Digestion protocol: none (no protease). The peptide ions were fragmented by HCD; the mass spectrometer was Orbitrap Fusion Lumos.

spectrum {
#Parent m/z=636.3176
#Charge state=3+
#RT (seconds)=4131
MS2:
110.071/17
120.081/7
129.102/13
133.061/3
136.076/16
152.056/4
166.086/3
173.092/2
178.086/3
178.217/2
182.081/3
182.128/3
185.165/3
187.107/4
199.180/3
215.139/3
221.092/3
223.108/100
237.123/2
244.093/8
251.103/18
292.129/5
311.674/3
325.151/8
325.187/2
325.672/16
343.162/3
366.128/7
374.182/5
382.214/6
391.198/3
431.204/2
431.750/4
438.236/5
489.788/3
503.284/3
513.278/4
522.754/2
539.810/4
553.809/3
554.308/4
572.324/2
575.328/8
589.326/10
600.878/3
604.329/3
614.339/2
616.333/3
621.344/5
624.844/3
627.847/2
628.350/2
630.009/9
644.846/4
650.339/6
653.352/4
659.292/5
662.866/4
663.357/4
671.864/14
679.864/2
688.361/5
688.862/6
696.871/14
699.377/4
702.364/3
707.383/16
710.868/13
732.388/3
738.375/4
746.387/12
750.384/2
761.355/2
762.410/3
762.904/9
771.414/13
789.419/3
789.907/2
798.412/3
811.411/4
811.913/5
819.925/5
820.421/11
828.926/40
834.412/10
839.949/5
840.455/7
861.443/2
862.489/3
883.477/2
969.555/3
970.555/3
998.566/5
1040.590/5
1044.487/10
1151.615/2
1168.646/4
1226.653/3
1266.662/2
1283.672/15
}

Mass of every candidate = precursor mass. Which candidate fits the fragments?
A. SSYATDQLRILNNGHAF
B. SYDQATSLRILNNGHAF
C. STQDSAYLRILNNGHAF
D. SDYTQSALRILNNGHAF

SYDQATSLRILNNGHAF, option B. Matched fragment ions of the b and y series: 7 for A, 12 for B, 6 for C and 8 for D.

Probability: 99%
Explained peaks: 110.071 immonium H, 120.081 immonium F, 136.076 immonium Y, 166.086 y(1), 173.092 AT internal, 223.108 a(2), 237.123 y(2), 244.093 DQ internal, 251.103 b(2), 366.128 b(3), 374.182 y(3), 431.204 y(4), 621.344 y(11)²⁺, 659.292 y(6), 662.866 y(12)-H2O²⁺, 663.357 y(12)-NH3²⁺, 671.864 y(12)²⁺, 707.383 y(13)²⁺, 762.410 y(14)-H2O²⁺, 762.904 y(14)-NH3²⁺, 771.414 y(14)²⁺, 819.925 y(15)-H2O²⁺, 820.421 y(15)-NH3²⁺, 828.926 y(15)²⁺